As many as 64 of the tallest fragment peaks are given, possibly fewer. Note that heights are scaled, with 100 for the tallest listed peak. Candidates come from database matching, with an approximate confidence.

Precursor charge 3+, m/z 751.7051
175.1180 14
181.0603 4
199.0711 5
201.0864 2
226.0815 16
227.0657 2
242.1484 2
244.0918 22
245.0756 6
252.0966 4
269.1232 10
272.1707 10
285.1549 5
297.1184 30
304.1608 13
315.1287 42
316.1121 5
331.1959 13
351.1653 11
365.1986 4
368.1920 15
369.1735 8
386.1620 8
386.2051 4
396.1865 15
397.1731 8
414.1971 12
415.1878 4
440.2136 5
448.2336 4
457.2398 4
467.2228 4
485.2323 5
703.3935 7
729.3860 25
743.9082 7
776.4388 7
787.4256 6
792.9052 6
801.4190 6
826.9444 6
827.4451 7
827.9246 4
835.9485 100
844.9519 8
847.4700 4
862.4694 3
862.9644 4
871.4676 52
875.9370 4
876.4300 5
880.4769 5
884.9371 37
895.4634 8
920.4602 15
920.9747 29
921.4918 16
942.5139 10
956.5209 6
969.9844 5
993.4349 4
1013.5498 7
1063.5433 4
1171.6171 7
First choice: ENAVAPSPVRAPAPS[Phospho]PAKEER (99%)
Chemical formula: C93H154N29O34P
Calculated mass: 2252.0951 Da
Error: -0.7 ppm
Explained intensity: 69%
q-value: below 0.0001
Order not fixed by the main ion series: E1-N2, P6-A13, P14-S15, P16-E19
Peak assignments:
175.1180 y1
226.0815 b2-H2O
227.0657 b2-NH3
242.1484 int. AVA
244.0918 b2
285.1549 int. NAV
297.1184 b3-H2O
304.1608 y2
315.1287 b3
365.1986 y6^2+
386.2051 a4
396.1865 b4-H2O
397.1731 b4-NH3
414.1971 b4
415.1878 y3-H2O
448.2336 y8-H3PO4^2+
457.2398 a5
467.2228 b5-H2O
485.2323 b5
729.3860 y6
743.9082 y14-H3PO4^2+
787.4256 y15-H3PO4^2+
835.9485 y16-H3PO4^2+
871.4676 y17-H3PO4^2+
875.9370 y16-H2O^2+
876.4300 y16-NH3^2+
884.9371 y16^2+
895.4634 y8-H3PO4
920.4602 y17^2+
956.5209 y19-H3PO4^2+
969.9844 y18^2+
993.4349 y8
1013.5498 y20-H3PO4^2+
1063.5433 y10-H3PO4
1171.6171 b12-H2O

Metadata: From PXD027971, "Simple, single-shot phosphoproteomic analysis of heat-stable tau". Organisms in this study: Macaca mulatta and Rattus norvegicus. Conditions of this sample: material: dorsolateral prefrontal cortex; time: 15.5 years of age; age group: young; extract: heat-stable fraction, TiO2 phosphopeptide enrichment. Protease: trypsin. Instrument | Q Exactive.